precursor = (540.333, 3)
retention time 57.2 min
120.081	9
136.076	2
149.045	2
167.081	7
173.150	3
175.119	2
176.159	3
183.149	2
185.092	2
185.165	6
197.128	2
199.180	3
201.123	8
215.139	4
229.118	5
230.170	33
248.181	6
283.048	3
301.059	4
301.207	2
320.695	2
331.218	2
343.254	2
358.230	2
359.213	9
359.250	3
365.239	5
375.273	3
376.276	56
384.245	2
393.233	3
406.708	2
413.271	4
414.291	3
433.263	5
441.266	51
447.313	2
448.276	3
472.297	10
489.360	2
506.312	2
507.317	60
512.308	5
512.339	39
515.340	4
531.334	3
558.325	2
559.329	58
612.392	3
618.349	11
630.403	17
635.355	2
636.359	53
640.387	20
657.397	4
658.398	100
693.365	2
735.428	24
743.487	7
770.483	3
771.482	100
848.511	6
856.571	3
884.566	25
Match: (+229.16)-ELSVLLVEMK(+229.16), probability 99%
Mods: a TMT 6/10/11-plex tag on the N-terminus and a TMT 6/10/11-plex tag on K10; Chemical formula: C68[13C]8H133N13[15N]2O20S; Monoisotopic mass: 1617.9781 Da; Backbone bonds with an ion: 9 of 9; Protein: Golgin B1 (Golgb1, G3V6A8); Organism: Rattus norvegicus; Order taken from the database: none
Fragment annotation:
* 201.123 = LS internal
* 229.118 = VE internal
* 230.170 = cleaved tag
* 331.218 = a1
* 359.213 = b1
* 359.250 = y1-NH3
* 376.276 = y1
* 472.297 = b2
* 507.317 = y2
* 531.334 = a3
* 559.329 = b3
* 618.349 = y3-H2O
* 630.403 = a4
* 636.359 = y3
* 640.387 = b4-H2O
* 658.398 = b4
* 735.428 = y4
* 743.487 = a5
* 771.482 = b5
* 848.511 = y5
* 856.571 = a6
* 884.566 = b6

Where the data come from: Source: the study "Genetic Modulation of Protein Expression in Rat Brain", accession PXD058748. The sample material stems from Rattus norvegicus. Peptides were produced with trypsin as the protease. Run on Orbitrap Fusion, fragmented with HCD.